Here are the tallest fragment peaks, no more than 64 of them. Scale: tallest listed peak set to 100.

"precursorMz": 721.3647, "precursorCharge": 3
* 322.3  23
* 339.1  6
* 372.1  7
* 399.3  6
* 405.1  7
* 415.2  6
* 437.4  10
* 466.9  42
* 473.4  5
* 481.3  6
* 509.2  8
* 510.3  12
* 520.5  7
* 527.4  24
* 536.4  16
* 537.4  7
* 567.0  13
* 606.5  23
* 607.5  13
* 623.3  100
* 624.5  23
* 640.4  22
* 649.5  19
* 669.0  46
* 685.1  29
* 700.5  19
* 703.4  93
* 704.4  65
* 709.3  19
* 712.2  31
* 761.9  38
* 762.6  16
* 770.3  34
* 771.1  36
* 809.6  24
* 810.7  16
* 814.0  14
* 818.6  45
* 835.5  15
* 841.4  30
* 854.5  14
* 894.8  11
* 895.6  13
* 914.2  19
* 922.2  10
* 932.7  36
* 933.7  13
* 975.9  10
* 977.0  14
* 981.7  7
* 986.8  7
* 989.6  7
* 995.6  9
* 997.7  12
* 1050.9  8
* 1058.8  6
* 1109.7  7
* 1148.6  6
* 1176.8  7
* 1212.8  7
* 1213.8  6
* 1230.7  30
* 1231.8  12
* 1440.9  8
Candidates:
  ELNGILSVC[Carbamidomethyl]DEPLVSVDFR: 99%
Chemical formula: C94H152N24O32S
Calculated monoisotopic mass: 2161.0725 Da
Intensity explained: 55%
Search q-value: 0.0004
Measured neutral mass: 2161.072 Da
Assignments: 322.3 -> y2 +FR, 437.4 -> y3 +D, 536.4 -> y4 +V, 623.3 -> y5 +S, 835.5 -> y7 +LV, 932.7 -> y8 +P, 466.9 -> y8++, 1176.8 -> y10 +DE, 669.0 -> y11++ +C[Carbamidomethyl], 761.9 -> y13++ +SV, 818.6 -> y14++ +L, 527.4 -> b5, 640.4 -> b6 +L, 1230.7 -> b11, 1440.9 -> b13 +PL, 770.3 -> b14++ +V, 814.0 -> b15++ +S, 606.5 -> y5-NH3, 894.8 -> y16-H2O++, 510.3 -> b5-NH3, 1212.8 -> b11-H2O, 712.2 -> b13-H2O++, 854.5 -> b16-H2O++, 809.6 -> b8-NH3 or y14-H2O++, 537.4 -> y4 iso1, 624.5 -> y5 iso1, 933.7 -> y8 iso1, 1213.8 -> b11-H2O iso1, 1231.8 -> b11 iso1

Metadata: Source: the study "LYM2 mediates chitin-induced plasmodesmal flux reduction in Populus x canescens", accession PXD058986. organism=Populus tremula x Populus alba. Experimental condition: strain: INRA 717-1B4; material: leaf; extract: chitin bead affinity pull-down, SDS-PAGE gel slice in-gel tryptic digest. Digest: trypsin. Mass spectrometer used: LTQ Orbitrap Velos. Expect fragment mass errors of up to 0.5 m/z.